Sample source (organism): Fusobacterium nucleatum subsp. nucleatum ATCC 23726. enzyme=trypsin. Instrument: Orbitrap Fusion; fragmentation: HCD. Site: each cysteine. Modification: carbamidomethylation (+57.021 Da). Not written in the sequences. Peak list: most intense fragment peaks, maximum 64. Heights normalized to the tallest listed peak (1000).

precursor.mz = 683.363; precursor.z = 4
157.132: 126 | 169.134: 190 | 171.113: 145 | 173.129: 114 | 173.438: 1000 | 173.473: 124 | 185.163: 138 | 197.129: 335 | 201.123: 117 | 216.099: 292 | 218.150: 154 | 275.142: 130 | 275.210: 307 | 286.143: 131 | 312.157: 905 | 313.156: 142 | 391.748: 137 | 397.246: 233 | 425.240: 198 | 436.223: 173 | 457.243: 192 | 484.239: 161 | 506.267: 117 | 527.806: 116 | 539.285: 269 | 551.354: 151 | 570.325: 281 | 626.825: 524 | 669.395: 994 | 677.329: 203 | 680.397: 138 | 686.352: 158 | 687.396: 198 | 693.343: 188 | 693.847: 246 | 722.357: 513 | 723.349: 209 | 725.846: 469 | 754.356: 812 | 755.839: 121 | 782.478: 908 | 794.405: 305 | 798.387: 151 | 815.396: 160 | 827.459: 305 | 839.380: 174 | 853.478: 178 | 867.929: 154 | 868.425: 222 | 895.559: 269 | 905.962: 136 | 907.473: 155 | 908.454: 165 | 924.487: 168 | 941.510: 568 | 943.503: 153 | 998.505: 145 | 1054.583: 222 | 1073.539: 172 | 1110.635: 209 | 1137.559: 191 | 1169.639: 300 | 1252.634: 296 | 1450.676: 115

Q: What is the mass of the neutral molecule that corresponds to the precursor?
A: 2729.423 Da. Working: subtract the proton mass 1.00728 from the m/z, then multiply by 4.

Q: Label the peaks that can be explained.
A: 201.123 y2-NH3, 216.099 internal TGG, 218.150 y2, 391.748 b7^2, 436.223 y4, 457.243 b4, 484.239 y13^3, 570.325 b5, 669.395 b6, 680.397 b14-H2O^2, 693.847 y13-CH4SO^2, 722.357 y14-CH4SO^2, 725.846 y13^2, 754.356 y14^2, 782.478 b7, 794.405 y7, 867.929 y17^2, 868.425 y17^2 isotope, 895.559 b8, 1110.635 b11, 1137.559 y10, 1450.676 y13

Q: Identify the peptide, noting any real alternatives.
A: KNVDLVILTGGLGPTDDDITKEAM(ox)AK (secure, 99%)